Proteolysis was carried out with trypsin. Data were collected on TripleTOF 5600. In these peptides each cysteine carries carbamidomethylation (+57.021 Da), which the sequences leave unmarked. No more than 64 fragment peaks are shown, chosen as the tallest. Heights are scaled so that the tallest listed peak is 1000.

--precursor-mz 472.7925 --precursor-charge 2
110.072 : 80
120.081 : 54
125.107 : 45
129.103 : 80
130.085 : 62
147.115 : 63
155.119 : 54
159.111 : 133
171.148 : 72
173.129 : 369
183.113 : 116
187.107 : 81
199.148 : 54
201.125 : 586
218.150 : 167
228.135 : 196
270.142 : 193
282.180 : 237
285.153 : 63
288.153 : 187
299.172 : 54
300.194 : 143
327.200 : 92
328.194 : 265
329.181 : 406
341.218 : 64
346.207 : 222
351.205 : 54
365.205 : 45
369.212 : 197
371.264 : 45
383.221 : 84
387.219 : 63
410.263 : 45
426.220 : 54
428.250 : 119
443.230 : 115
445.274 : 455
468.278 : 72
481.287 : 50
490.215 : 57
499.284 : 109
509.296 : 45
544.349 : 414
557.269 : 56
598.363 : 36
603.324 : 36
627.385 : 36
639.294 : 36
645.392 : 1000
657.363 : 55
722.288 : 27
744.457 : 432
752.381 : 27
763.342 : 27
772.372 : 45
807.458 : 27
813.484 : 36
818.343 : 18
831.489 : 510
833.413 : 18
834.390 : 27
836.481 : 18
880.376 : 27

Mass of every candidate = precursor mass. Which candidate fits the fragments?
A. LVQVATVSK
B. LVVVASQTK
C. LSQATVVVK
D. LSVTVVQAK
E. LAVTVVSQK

Final answer: D, LSVTVVQAK. Tally of matched b and y ions: 3 for A, 2 for B, 5 for C, 10 for D and 2 for E.

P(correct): 0.99
Identified fragments:
147.115  y(1)
218.150  y(2)
346.207  y(3)
445.274  y(4)
544.349  y(5)
645.392  y(6)
744.457  y(7)
831.489  y(8)
201.125  b(2)
300.194  b(3)
129.103  y(1)-H2O
130.085  y(1)-NH3
329.181  y(3)-NH3
428.250  y(4)-NH3
627.385  y(6)-H2O
813.484  y(8)-H2O
183.113  b(2)-H2O
282.180  b(3)-H2O
173.129  a(2)
187.107  SV internal
228.135  VQ internal
288.153  SVT internal
299.172  VQA internal
327.200  VVQ internal